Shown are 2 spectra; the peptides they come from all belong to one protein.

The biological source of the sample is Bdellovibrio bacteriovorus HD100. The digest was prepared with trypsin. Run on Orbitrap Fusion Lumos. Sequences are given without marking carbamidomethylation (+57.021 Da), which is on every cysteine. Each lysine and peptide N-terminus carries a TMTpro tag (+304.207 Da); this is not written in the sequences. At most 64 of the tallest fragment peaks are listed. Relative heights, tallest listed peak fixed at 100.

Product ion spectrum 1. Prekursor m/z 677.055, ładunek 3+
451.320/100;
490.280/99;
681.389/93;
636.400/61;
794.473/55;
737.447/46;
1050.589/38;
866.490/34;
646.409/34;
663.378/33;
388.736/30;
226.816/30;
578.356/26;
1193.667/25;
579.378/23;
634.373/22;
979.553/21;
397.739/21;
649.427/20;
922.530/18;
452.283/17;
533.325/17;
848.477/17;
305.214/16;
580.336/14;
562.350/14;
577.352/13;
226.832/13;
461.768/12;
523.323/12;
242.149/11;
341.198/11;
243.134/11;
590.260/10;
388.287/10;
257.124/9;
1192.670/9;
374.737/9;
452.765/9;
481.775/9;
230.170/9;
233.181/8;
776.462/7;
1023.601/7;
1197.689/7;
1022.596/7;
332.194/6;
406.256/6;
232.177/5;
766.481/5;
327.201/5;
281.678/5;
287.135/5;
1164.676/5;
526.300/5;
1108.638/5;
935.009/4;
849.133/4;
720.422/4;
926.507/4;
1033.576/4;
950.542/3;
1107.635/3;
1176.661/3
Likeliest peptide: FAGTLQGAIETGQK, probability 0.99
Peak identities:
451.320/100 y1;
490.280/99 none;
681.389/93 b4;
636.400/61 y3;
794.473/55 b5;
737.447/46 y4;
1050.589/38 b8;
866.490/34 y5;
646.409/34 none;
663.378/33 b4-H2O;
388.736/30 none;
226.816/30 none;
578.356/26 none;
1193.667/25 none;
579.378/23 y2;
634.373/22 none;
979.553/21 b7;
397.739/21 none;
649.427/20 none;
922.530/18 b6;
452.283/17 b1;
533.325/17 none;
848.477/17 y5-H2O;
305.214/16 cleaved tag;
580.336/14 b3;
562.350/14 y2-NH3;
577.352/13 none;
226.832/13 none;
461.768/12 none;
523.323/12 b2;
242.149/11 internal-LQ;
341.198/11 none;
243.134/11 internal-IE;
590.260/10 none;
388.287/10 none;
257.124/9 internal-QGA;
1192.670/9 none;
374.737/9 none;
452.765/9 none;
481.775/9 y6-NH3++;
230.170/9 none;
233.181/8 none;
776.462/7 b5-H2O;
1023.601/7 a8 iso1;
1197.689/7 none;
1022.596/7 a8;
332.194/6 none;
406.256/6 none;
232.177/5 none;
766.481/5 a5;
327.201/5 none;
281.678/5 y2-NH3++;
287.135/5 internal-TGQ;
1164.676/5 none;
526.300/5 none;
1108.638/5 none;
935.009/4 none;
849.133/4 none;
720.422/4 y4-NH3;
926.507/4 none;
1033.576/4 none;
950.542/3 none;
1107.635/3 y8;
1176.661/3 none

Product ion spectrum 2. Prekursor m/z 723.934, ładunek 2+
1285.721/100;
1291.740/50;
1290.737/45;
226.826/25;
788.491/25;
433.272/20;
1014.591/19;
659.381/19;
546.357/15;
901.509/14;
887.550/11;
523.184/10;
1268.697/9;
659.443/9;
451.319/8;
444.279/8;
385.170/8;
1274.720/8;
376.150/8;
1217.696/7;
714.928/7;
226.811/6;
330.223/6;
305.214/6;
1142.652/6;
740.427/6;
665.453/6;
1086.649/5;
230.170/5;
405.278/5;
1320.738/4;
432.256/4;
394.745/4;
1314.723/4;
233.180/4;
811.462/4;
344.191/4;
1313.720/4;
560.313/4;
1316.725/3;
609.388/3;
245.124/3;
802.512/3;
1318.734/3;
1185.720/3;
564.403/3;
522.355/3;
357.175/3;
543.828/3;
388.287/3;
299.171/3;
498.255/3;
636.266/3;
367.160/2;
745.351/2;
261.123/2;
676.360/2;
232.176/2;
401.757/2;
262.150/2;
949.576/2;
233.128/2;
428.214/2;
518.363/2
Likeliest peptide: QLIEVQAVSR, probability 0.99
Peak identities:
1285.721/100 none;
1291.740/50 none;
1290.737/45 none;
226.826/25 none;
788.491/25 b4;
433.272/20 b1;
1014.591/19 y9;
659.381/19 y6;
546.357/15 b2;
901.509/14 y8;
887.550/11 b5;
523.184/10 none;
1268.697/9 none;
659.443/9 b3;
451.319/8 none;
444.279/8 none;
385.170/8 none;
1274.720/8 none;
376.150/8 none;
1217.696/7 none;
714.928/7 p-H2O++;
226.811/6 none;
330.223/6 none;
305.214/6 cleaved tag;
1142.652/6 none;
740.427/6 none;
665.453/6 none;
1086.649/5 b7;
230.170/5 none;
405.278/5 a1;
1320.738/4 none;
432.256/4 y4;
394.745/4 none;
1314.723/4 none;
233.180/4 none;
811.462/4 none;
344.191/4 y3-NH3;
1313.720/4 none;
560.313/4 y5;
1316.725/3 none;
609.388/3 none;
245.124/3 y2-NH3;
802.512/3 none;
1318.734/3 none;
1185.720/3 b8;
564.403/3 none;
522.355/3 none;
357.175/3 internal-EVQ;
543.828/3 none;
388.287/3 none;
299.171/3 internal-VQA;
498.255/3 none;
636.266/3 none;
367.160/2 none;
745.351/2 none;
261.123/2 none;
676.360/2 none;
232.176/2 none;
401.757/2 none;
262.150/2 y2;
949.576/2 none;
233.128/2 none;
428.214/2 internal-EVQA;
518.363/2 a2

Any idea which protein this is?
Amine oxidase, flavin-containing (Bd2540, Q6MK71).

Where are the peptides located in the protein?
QLIEVQAVSR (217-226), FAGTLQGAIETGQK (491-504).

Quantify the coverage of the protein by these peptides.
24 of 512 residues, which is 5%.